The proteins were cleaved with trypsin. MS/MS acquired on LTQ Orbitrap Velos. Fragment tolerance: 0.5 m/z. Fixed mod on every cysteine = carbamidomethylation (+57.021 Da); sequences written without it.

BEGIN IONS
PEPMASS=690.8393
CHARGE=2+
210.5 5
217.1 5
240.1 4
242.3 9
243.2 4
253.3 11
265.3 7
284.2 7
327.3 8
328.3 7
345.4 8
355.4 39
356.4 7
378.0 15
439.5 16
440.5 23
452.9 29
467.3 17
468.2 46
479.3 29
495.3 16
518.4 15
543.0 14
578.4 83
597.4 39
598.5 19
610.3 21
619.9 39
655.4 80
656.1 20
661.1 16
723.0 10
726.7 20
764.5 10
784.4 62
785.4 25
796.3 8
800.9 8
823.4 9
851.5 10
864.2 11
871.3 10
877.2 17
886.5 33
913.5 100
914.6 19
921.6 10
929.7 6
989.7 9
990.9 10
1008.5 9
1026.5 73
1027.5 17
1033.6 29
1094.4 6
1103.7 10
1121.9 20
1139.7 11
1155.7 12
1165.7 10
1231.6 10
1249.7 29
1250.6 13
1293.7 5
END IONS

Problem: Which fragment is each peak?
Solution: 913.5 [y7], 655.4 [y5], 1026.5 [y8], 784.4 [y6], 468.2 [b5], 355.4 [b4], 597.4 [b6], 886.5 [b8], 1249.7 [b11], 1033.6 [b9], 785.4 [y6 isotope], 440.5 [a5], 598.5 [b6 isotope], 914.6 [y7 isotope], 1027.5 [y8 isotope], 495.3 [y4], 1250.6 [b11 isotope], 1139.7 [y9], 1231.6 [b11-H2O], 1008.5 [y8-H2O], 242.3 [b3], 327.3 [a4], 356.4 [b4 isotope]

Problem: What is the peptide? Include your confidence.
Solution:
1) GLAIIEECFSEL: 0.99

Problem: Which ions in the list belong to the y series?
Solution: y4, y5, y6, y7, y8 and y9.

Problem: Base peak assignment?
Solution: Ion y7 is the peak at m/z 913.5: the last 7 residues (EECFSEL), charge 1+.

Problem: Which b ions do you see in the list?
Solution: b3, b4, b5, b6, b8, b9 and b11.